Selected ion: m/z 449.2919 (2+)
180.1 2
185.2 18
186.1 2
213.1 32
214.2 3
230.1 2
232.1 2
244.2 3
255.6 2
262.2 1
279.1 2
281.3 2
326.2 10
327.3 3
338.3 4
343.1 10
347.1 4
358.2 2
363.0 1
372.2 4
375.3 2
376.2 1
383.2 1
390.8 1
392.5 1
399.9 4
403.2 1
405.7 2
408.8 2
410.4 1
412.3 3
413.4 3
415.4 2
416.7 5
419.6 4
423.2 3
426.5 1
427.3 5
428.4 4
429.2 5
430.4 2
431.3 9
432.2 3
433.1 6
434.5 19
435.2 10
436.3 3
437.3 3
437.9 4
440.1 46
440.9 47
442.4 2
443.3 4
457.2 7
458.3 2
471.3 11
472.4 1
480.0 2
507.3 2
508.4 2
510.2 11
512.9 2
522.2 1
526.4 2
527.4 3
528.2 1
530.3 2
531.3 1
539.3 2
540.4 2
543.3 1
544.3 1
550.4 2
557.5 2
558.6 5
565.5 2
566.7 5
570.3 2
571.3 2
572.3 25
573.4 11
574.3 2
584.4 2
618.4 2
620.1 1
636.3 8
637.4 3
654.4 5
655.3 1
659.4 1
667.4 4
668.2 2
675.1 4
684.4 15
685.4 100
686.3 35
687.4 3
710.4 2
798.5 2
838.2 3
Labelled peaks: a2+ (185.2), b2+ (213.1), y2+ (244.2), b3+ (326.2), y6++ (343.1), y3+ (372.2), b4+ (427.3), precursor-H2O++ (440.1), y4+ (471.3), y4+ M+1 (472.4), b5-H2O+ (508.4), b5+ (526.4), y5+ (572.3), y5+ M+1 (573.4), b6-H2O+ (636.3), b6+ (654.4), b6+ M+1 (655.3), y6-H2O+ (667.4), y6-H2O+ M+1 (668.2), y6+ (685.4), y6+ M+1 (686.3)
Best candidate: VLLTVQPK
Match confidence: 99%
Mods: none | Elemental formula: C42H76N10O11 | Calculated mass: 896.5695 Da | Precursor mass error: -0.3 ppm | Bond coverage: 5 of 7 | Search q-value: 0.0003

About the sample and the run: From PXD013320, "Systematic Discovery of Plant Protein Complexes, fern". Species sampled: Ceratopteris richardii. Conditions of this sample: run type: fraction series; material: frond extract; extract: native extract, size exclusion chromatography. Proteins were subjected to digestion with trypsin. The instrument was Orbitrap Fusion. MS2 resolution: low (0.5 m/z tolerance).